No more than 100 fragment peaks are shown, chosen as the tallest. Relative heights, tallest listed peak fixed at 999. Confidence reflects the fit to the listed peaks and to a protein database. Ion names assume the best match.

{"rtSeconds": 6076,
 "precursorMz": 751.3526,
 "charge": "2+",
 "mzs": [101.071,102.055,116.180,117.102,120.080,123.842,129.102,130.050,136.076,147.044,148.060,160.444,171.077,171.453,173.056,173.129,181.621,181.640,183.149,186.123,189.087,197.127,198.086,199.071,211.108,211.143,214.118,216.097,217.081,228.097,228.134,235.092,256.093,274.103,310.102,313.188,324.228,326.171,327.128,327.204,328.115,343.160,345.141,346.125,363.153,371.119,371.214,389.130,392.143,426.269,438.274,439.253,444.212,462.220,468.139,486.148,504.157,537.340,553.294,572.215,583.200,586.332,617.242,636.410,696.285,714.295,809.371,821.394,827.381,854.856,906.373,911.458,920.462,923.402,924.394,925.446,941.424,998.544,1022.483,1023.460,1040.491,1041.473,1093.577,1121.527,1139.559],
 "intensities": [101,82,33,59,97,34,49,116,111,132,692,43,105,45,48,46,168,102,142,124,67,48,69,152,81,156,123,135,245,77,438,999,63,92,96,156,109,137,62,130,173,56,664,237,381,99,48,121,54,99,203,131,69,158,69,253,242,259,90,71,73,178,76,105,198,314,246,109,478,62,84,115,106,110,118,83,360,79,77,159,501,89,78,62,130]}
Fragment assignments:
148.060: y1 +E
235.092: y2 +S
363.153: y3 +Q
462.220: y4 +V
998.544: y9
173.056: b2 +DG
274.103: b3 +T
389.130: b4 +D
504.157: b5 +D
714.295: b7 +PL
827.381: b8 +L
941.424: b9 +N
1040.491: b10 +V
1139.559: b11 +V
130.050: y1-H2O
217.081: y2-H2O
345.141: y3-H2O
346.125: y3-NH3
444.212: y4-H2O
256.093: b3-H2O
371.119: b4-H2O
486.148: b5-H2O
583.200: b6-H2O
696.285: b7-H2O
809.371: b8-H2O
924.394: b9-NH3
1022.483: b10-H2O
1023.460: b10-NH3
183.149: int(PL-CO)
186.123: int(NV-CO)
198.086: int(QS-H2O)
211.143: int(PL)
214.118: int(NV)
216.097: int(QS)
228.134: int(LN)
313.188: int(NVV)
324.228: int(PLL)
326.171: int(DPL)
327.204: int(LNV)
328.115: int(DDP)
426.269: int(LNVV)
438.274: int(PLLN)
439.253: int(DPLL)
537.340: int(PLLNV)
636.410: int(PLLNVV)
101.071: imm. Q
102.055: imm. E
Possible sequences: {"DGTDDPLLNVVQSE": "confident, 99%"}
Formula: C62H100N16O27
Theoretical neutral mass: 1500.6944 Da
Precursor mass error: -2.5 ppm
Share of listed intensity explained: 76%
Bonds covered: 11 of 13
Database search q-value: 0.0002
Observed mass: 1500.691 Da
Residues the ladder does not order: D1-G2, P6-L7

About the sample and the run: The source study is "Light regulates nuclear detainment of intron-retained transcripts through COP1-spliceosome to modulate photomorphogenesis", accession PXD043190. The sample was taken from Arabidopsis thaliana. Sample conditions: genotype: DCS2 overexpression (YFP tag); treatment: immunoprecipitation bait DCS2 (YFP tag). Enzymatic digestion was performed using trypsin. How were the spectra acquired? On Orbitrap Fusion, using HCD.